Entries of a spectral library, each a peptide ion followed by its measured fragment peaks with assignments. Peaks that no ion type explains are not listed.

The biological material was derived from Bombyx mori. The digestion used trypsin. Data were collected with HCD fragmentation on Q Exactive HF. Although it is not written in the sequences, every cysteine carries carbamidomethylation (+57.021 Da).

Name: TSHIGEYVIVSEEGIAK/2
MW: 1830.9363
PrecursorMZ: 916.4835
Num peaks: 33
129.10 24 y1-H2O
130.09 10 y1-NH3
136.08 18 imm Y
147.11 17 y1
218.15 26 y2
223.16 16 int(HI-CO)
251.15 14 int(HI)
308.14 32 b3-H2O
326.15 100 b3
388.26 15 y4
411.24 10 a4
439.23 29 b4
449.20 6 int(GEYV)
496.25 8 b5
517.30 11 y5
625.30 17 b6
646.34 6 y6
733.37 26 y7
788.36 16 b7
822.44 20 y15^2
832.44 20 y8
887.43 24 b8
907.48 6 prec-H2O^2
907.97 9 prec-H2O^2 M+1
945.53 22 y9
1000.51 17 b9
1044.60 14 y10
1099.58 14 b10
1207.66 16 y11
1336.71 7 y12
1393.73 60 y13
1501.72 7 b14
1506.81 18 y14
Confidence: 99%

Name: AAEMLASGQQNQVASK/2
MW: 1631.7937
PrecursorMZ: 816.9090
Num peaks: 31
129.10 22 y1-H2O
130.09 8 y1-NH3
143.08 39 b2
147.11 18 y1
201.09 7 int(AE)
234.15 32 y2
261.09 10 int(EM)
272.12 61 b3
305.18 43 y3
332.13 9 int(AEM)
403.17 27 b4
404.25 18 y4
488.25 12 a5
516.25 27 b5
532.31 8 y5
587.29 24 b6
646.35 17 y6
674.32 11 b7
774.41 18 y7
807.90 12 prec-H2O^2
808.40 16 prec-NH3^2
902.47 12 y8
959.49 55 y9
1029.50 10 y10-NH3
1046.52 94 y10
1100.54 11 y11-NH3
1117.56 100 y11
1230.65 30 y12
1328.63 18 b13
1361.69 7 y13
1399.67 11 b14
Confidence: 99%